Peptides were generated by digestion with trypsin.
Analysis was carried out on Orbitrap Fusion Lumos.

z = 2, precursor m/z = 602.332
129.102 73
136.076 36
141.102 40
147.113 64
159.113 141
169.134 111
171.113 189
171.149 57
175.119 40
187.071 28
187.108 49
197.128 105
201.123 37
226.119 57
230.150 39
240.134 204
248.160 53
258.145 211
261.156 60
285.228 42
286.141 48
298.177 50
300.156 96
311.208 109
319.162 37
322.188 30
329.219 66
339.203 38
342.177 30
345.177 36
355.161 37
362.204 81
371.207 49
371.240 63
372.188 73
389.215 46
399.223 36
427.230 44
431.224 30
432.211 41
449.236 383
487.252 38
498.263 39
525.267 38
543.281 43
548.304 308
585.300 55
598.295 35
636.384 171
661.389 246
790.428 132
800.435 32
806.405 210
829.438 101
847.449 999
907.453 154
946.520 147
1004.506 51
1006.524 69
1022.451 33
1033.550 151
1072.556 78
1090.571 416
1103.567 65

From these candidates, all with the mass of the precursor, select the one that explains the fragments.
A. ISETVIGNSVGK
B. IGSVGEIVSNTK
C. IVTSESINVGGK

Result: B, IGSVGEIVSNTK.

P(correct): 99%
Ions assigned:
y1	147.113
y2	248.160
y3	362.204
y4	449.236
y5	548.304
y6	661.389
y7	790.428
y8	847.449
y9	946.520
y10	1033.550
y11	1090.571
b2	171.113
b3	258.145
b6	543.281
y1-H2O	129.102
y3-NH3	345.177
y4-H2O	431.224
y4-NH3	432.211
y8-H2O	829.438
y11-H2O	1072.556
b3-H2O	240.134
b4-H2O	339.203
b6-H2O	525.267
a3	230.150
internal SV-CO	159.113
internal GE	187.071
internal SV	187.108
internal VGE	286.141
internal GEI	300.156
internal VGEI	399.223
Looks chimeric with: VPVTPSEAFQK, charge 2, m/z 601.82; its peaks: b2 197.128, y7 806.405, y8 907.453, y9 1006.524, y10 1103.567